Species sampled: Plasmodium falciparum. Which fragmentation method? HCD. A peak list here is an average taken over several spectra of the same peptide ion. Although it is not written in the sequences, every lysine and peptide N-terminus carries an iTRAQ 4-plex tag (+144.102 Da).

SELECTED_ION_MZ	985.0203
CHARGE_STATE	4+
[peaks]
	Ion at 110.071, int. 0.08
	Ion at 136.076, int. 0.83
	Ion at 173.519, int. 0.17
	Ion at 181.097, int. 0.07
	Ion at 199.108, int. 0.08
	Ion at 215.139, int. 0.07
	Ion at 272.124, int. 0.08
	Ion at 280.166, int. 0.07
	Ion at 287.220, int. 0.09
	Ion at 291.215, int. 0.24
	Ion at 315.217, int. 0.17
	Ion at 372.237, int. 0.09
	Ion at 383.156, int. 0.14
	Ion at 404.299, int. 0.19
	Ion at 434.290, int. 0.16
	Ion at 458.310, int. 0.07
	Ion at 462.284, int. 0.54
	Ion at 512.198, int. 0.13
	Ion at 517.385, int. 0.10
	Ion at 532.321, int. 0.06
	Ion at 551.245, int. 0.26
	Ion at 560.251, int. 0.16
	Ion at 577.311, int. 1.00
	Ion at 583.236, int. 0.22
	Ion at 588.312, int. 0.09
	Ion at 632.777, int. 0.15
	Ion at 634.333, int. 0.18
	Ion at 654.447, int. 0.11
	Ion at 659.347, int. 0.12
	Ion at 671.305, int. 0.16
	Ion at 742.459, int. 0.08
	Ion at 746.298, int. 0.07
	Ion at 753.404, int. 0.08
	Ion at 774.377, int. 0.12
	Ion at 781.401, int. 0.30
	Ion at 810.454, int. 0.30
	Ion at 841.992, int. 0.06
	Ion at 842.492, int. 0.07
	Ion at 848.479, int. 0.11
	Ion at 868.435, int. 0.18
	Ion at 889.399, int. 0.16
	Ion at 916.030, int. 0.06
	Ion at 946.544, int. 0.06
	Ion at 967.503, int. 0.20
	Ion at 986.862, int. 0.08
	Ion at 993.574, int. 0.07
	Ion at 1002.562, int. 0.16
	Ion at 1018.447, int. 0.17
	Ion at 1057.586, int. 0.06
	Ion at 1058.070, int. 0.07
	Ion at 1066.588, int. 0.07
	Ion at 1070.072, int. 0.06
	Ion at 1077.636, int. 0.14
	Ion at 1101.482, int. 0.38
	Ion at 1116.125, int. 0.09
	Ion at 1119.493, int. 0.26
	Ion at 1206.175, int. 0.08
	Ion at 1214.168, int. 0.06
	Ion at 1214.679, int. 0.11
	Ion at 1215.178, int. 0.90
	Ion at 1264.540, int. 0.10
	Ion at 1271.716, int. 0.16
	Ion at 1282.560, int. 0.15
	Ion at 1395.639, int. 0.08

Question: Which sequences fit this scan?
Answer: NITDADDETYIIPTVQSSFHDIVKYEHLIK
ID confidence: firm, 99%

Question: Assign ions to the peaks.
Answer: 110.071 (imm. H), 136.076 (imm. Y), 181.097 (int PT-H2O), 199.108 (int PT), 215.139 (int IT), 291.215 (y1), 372.237 (b2), 404.299 (y2), 517.385 (y3), 588.312 (b4), 654.447 (y4), 659.347 (b5), 774.377 (b6), 810.454 (y18(3+)), 841.992 (y11(2+)), 842.492 (y11(2+) isotope), 889.399 (b7), 946.544 (y6), 1002.562 (y14(2+)), 1018.447 (b8), 1057.586 (y15-H2O(2+)), 1058.070 (y15-NH3(2+)), 1066.588 (y15(2+)), 1101.482 (b9-H2O), 1116.125 (y16(2+)), 1119.493 (b9), 1206.175 (y18-H2O(2+)), 1215.178 (y18(2+)), 1264.540 (b10-H2O), 1271.716 (y19(2+)), 1282.560 (b10), 1395.639 (b11)

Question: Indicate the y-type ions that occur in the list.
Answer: y1, y2, y3, y4, y6, y11, y14, y15, y16, y18 and y19.